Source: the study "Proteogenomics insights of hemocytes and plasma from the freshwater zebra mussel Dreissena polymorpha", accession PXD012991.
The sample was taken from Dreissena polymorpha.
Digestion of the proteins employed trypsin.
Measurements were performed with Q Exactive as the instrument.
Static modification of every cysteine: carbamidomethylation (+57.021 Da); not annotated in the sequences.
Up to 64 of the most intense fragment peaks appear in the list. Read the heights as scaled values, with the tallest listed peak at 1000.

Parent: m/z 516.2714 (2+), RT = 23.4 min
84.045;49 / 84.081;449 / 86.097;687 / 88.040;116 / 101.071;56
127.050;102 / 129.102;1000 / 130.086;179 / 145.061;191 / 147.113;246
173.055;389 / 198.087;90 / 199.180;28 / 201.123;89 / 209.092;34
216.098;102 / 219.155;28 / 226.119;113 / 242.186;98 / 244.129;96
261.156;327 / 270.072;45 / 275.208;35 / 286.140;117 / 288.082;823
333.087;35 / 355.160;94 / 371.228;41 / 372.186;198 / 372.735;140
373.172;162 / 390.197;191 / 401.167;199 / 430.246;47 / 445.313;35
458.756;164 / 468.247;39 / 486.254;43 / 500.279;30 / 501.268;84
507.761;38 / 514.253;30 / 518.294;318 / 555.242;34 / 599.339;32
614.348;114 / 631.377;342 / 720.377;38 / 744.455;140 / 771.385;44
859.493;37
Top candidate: DGDLLKENK - 99%
Modifications: none
Monoisotopic mass: 1030.5295 Da
Intensity explained: 88%
Bonds covered: 8 of 8
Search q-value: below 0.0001
Taxon: Dreissena polymorpha
Neutral mass: 1030.528 Da
Order not shown by the fragments: none
Assignments: y1-H2O at 129.102; b3 at 288.082; immonium L/I at 86.097; immonium K-NH3 at 84.081; b2 at 173.055; y5 at 631.377; y2 at 261.156; y4 at 518.294; y1 at 147.113; b4 at 401.167; y3-H2O at 372.186; y3 at 390.197; a2 at 145.061; y1-NH3 at 130.086; y8^2 at 458.756; y3-NH3 at 373.172; y6^2 at 372.735; y6 at 744.455; internal-GDL at 286.140; a1 at 88.040; y5-NH3 at 614.348; internal-LK at 242.186; y2-NH3 at 244.129; y4-NH3 at 501.268; immonium E-H2O at 84.045; y7^2 at 430.246; b3-H2O at 270.072; b7 at 771.385; a5 at 486.254; internal-LKE at 371.228; p-NH3^2 at 507.761; y7 at 859.493; y4-H2O at 500.279; b5 at 514.253